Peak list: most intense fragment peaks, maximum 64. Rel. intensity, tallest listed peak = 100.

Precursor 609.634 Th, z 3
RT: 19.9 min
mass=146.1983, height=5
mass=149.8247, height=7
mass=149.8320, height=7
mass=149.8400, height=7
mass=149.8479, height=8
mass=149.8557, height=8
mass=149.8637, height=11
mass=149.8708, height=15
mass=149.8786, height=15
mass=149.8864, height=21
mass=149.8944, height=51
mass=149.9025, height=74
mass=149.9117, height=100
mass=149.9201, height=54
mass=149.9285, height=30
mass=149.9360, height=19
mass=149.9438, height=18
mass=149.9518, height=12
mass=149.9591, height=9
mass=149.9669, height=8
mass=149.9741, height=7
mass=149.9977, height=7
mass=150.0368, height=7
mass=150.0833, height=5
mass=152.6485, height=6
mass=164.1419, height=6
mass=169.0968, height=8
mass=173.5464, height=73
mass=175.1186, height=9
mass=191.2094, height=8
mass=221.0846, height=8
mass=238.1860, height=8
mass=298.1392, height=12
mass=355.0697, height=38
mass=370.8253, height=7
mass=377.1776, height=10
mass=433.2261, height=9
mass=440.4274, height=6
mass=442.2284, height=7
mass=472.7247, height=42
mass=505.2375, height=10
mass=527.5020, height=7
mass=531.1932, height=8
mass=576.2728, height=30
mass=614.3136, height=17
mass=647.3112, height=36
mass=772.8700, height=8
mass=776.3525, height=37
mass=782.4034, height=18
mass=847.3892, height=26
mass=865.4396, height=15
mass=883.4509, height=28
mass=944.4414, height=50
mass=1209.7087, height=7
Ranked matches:
#1 SPTKAEPATPAEAAQSDR - secure
Formula: C75H123N23O30 | Calculated mass: 1825.8806 Da | Cleavages seen: 10 of 17 | Protein match: Myb-binding protein 1A (Mybbp1a, Q7TPV4) | Species: Mus musculus | Measured neutral mass: 1825.880 Da | Residues the ladder does not order: S1-E6, P7-A8, S16-D17
Peak annotations:
175.1186 → y1 +R
377.1776 → y3 +SD
505.2375 → y4 +Q
576.2728 → y5 +A
647.3112 → y6 +A
776.3525 → y7 +E
847.3892 → y8 +A
944.4414 → y9 +P
472.7247 → y9^2+
614.3136 → b6
782.4034 → b8 +PA
883.4509 → b9 +T
442.2284 → b9^2+
865.4396 → b9-H2O
433.2261 → b9-H2O^2+
298.1392 → AEP internal

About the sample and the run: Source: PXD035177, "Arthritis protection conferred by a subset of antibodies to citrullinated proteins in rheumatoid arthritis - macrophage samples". Organism: Mus musculus. The study tests whether monoclonal anti-citrullinated protein antibodies from rheumatoid arthritis patients are pathogenic or protective in mouse arthritis models. For this dataset, proteins from LPS-stimulated mouse macrophages were immunoprecipitated with biotinylated monoclonal antibodies (E4, the L2 antibody and the E4 mutant) to compare which proteins each antibody binds. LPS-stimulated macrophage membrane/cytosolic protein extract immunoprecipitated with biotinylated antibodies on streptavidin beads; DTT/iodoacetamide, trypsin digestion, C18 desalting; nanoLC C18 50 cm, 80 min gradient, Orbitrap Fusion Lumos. Conditions of this sample: material: macrophage protein extract; treatment: LPS stimulation overnight; dose: 500 ng/ml LPS; extract: immunoprecipitation with biotinylated monoclonal antibody. The enzyme used for digestion was trypsin. Tandem mass spectra were obtained on Orbitrap Fusion Lumos by means of HCD fragmentation.